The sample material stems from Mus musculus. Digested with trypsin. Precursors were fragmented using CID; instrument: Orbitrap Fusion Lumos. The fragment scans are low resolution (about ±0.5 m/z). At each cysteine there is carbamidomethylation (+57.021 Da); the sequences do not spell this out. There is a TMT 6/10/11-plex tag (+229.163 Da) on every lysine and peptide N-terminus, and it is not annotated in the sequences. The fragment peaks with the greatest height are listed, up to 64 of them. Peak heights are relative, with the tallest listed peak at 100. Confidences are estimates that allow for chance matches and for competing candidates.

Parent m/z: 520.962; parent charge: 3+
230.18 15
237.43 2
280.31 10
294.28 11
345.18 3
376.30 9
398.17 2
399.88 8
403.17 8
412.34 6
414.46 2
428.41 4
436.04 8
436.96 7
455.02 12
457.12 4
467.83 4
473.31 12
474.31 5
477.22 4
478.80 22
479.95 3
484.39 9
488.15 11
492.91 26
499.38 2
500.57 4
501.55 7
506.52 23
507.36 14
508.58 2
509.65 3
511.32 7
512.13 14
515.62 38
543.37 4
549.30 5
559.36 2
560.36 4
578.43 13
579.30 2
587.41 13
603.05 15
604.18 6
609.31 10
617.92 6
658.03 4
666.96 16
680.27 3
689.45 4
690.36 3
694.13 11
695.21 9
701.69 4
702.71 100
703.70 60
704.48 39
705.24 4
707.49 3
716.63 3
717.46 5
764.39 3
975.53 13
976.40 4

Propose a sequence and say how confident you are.
DGSNIRESPK
Confidence in the match: 0.99

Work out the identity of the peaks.
y2 473.31; y9(2+) 609.31; y1 376.30; y2 13C 474.31; y3 560.36; y4 689.45; b1 345.18

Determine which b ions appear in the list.
b1.

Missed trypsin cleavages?
1; cleavage was missed after R6.

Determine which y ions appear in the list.
y1, y2, y3, y4 and y9.

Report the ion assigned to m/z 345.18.
The annotation at m/z 345.18 is b1, which stands for the first residue (D), charge 1+.